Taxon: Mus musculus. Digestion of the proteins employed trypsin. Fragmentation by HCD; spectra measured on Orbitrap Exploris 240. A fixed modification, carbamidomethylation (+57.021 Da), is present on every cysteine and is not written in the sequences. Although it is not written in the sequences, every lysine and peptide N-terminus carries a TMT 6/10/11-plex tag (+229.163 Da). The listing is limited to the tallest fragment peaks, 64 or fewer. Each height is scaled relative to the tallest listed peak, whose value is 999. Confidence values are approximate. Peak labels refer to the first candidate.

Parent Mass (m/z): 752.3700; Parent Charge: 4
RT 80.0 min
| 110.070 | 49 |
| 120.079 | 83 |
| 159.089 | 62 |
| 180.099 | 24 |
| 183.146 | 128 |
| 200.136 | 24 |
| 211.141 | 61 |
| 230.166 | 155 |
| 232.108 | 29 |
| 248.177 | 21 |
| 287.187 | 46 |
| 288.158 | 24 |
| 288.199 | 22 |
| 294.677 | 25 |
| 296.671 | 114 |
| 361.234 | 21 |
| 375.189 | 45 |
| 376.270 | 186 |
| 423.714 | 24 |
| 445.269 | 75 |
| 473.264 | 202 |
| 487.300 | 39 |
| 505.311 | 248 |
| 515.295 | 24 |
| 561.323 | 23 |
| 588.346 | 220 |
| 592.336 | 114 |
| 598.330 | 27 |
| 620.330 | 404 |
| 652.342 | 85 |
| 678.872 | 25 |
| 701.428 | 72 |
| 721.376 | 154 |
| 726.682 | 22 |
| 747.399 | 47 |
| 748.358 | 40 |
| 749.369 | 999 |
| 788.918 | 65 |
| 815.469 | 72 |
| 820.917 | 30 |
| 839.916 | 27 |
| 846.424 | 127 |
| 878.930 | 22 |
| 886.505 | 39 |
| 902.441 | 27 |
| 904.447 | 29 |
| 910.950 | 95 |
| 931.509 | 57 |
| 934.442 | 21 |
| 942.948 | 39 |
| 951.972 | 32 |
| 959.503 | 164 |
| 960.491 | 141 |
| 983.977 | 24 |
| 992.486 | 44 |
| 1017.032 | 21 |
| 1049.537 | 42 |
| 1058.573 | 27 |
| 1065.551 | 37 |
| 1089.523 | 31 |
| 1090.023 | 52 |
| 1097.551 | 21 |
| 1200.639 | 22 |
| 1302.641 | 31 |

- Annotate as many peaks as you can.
  376.27: y1 +K, 505.31: y2 +E, 652.34: y3 +M[+15.9949], 287.19: b1 +G, 473.26: b2 +W, 620.33: b3 +F, 749.37: b4 +E, 846.42: b5 +P, 959.50: b6 +I, 1058.57: b7 +V, 1302.64: b9 +ED, 487.30: y2-H2O, 588.35: y3-CH4SO, 701.43: y4-CH4SO, 815.47: y5-CH4SO, 886.51: y6-CH4SO, 1200.64: y8-CH4SO, 445.27: a2, 592.34: a3, 721.38: a4, 931.51: a6, 183.15: internal PI-CO, 211.14: internal PI, 110.07: H immonium, 120.08: F immonium, 159.09: W immonium, 230.17: whole tag

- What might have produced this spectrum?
  GWFEPIVEDM[+15.9949]HRQWANLM[+15.9949]EK (confident)

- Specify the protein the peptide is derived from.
  Apolipoprotein E (Apoe, P08226), residues 273 to 292.

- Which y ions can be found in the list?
  y1, y2 and y3.

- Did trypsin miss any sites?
  Missed after R12; count 1.